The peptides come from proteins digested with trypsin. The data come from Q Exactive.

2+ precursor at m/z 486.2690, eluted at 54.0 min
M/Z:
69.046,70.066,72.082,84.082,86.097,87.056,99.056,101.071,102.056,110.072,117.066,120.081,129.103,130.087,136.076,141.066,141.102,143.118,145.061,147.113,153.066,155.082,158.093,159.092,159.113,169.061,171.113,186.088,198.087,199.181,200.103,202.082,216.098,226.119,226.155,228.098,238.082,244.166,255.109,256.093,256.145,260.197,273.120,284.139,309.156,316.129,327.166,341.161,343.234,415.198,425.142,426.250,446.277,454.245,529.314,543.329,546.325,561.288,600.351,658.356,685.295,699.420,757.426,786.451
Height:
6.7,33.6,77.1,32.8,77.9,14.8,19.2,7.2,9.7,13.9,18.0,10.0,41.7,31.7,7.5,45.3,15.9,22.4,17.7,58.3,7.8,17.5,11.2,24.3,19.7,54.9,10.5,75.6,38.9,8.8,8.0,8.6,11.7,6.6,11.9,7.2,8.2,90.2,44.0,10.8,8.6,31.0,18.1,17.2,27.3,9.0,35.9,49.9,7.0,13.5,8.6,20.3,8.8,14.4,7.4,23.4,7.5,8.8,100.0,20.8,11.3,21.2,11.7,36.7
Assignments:
ion	m/z
immonium P	70.066
immonium V	72.082
immonium K-NH3	84.082
immonium L/I	86.097
immonium N	87.056
y1-H2O	129.103
y1-NH3	130.087
y1	147.113
GP internal	155.082
a2	158.093
immonium W	159.092
b2-NH3	169.061
b2	186.088
NS internal	202.082
b3-H2O	255.109
b3-NH3	256.093
PW-CO internal	256.145
y2	260.197
b3	273.120
PW internal	284.139
GPW internal	341.161
y3	446.277
GPWI internal	454.245
y4	543.329
y5	600.351
y6	699.420
y7	786.451
Suggested sequence: ANSVGPWIK 99%
PTMs: none
Mass error: -0.2 ppm
Share of listed intensity explained: 61%
Residues whose order the peaks leave open: A1-N2